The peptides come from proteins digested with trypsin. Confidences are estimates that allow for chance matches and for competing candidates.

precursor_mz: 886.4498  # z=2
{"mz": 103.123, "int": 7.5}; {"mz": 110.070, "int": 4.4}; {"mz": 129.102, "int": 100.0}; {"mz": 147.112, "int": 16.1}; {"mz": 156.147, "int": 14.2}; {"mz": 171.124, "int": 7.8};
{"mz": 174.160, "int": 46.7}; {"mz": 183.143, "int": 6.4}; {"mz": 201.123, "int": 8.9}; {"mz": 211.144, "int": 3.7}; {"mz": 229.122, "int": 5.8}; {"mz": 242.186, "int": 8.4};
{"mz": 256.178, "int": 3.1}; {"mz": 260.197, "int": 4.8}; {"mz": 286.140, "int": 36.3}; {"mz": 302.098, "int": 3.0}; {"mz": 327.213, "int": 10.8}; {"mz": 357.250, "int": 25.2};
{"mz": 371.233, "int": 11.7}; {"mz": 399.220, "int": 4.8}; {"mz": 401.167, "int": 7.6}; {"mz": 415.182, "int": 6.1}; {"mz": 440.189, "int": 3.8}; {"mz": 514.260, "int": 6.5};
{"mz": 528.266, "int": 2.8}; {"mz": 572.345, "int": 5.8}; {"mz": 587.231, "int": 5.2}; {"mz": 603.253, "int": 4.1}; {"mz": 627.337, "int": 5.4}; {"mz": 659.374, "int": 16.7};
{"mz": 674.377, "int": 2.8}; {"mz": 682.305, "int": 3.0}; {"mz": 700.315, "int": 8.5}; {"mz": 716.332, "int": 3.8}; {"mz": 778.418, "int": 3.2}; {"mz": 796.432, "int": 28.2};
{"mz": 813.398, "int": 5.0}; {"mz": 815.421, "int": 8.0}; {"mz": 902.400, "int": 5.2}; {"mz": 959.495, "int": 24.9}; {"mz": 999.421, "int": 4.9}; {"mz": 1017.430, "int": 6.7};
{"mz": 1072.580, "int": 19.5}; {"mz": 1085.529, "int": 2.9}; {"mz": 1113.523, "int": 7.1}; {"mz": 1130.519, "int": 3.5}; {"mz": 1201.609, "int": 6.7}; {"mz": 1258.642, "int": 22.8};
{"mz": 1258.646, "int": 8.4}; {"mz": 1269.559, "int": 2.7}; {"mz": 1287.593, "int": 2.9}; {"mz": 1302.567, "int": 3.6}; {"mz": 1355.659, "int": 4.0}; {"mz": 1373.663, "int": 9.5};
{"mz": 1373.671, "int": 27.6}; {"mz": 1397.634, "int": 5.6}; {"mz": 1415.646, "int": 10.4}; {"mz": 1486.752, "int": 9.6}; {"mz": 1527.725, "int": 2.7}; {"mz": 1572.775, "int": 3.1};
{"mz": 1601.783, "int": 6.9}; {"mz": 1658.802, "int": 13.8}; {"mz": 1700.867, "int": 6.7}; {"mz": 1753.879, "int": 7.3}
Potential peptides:
1. IGDIDGELYHSSQPLK, confident
Mass error: +3.5 ppm; Termini: one end was not made by the enzyme; Stretches of unproven order: G6-E7
Fragment matches:
y1: 147.112
y2: 260.197
y3: 357.250
y5: 572.345
y6: 659.374
y7: 796.432
y8: 959.495
y9: 1072.580
y11: 1258.642
y12: 1373.671
y13: 1486.752
y14: 1601.783
y15: 1658.802
b3: 286.140
b4: 399.220
b7: 700.315
b8: 813.398
b10: 1113.523
b12: 1287.593
b13: 1415.646
y1-H2O: 129.102
y2-H2O: 242.186
y7-H2O: 778.418
y12-H2O: 1355.659
b7-H2O: 682.305
b13-H2O: 1397.634
a4: 371.233
a10: 1085.529
internal-PL: 211.144
internal-DGE: 302.098
internal-GDID: 401.167
internal-IDGE: 415.182
internal-HSSQ: 440.189
imm. H: 110.070